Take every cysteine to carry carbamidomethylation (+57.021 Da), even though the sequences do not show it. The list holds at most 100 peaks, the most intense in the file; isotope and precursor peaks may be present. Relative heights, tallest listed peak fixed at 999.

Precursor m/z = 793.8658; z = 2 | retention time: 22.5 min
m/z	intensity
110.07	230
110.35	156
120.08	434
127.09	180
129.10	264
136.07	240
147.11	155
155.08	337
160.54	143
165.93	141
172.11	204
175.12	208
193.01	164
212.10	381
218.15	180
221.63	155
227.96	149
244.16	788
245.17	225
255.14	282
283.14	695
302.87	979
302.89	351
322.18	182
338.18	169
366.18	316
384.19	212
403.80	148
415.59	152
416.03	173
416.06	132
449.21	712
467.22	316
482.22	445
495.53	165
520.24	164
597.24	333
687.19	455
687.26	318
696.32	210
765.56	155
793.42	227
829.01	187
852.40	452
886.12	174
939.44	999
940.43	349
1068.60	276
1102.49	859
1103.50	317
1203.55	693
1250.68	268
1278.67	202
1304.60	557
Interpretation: (+26)-AGQTTYSGVVDCFR [fairly high]
Precursor error: -1.5 ppm | Intensity explained: 48% | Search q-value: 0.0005 | Protein's organism: Mus musculus | Observed mass: 1585.717 Da | Residues the ladder does not order: A1-G2, G8-V9
Labelled peaks:
939.44	y8
1102.49	y9
283.14	b3
1203.55	y10
1304.60	y11
852.40	y7
482.22	y3
120.08	Imm-F
155.08	b2
597.24	y4
1103.50	y9 M+1
366.18	b4-H2O
467.22	b5-H2O
255.14	a3
136.07	Imm-Y
384.19	b4
696.32	y5
175.12	y1
322.18	y2
127.09	a2

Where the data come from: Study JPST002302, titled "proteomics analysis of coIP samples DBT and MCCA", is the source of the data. Species: Mus musculus. Experimental condition: treatment: anti-DBT antibody pull-down. Digestion enzyme: trypsin. Data were collected with HCD fragmentation on Q Exactive.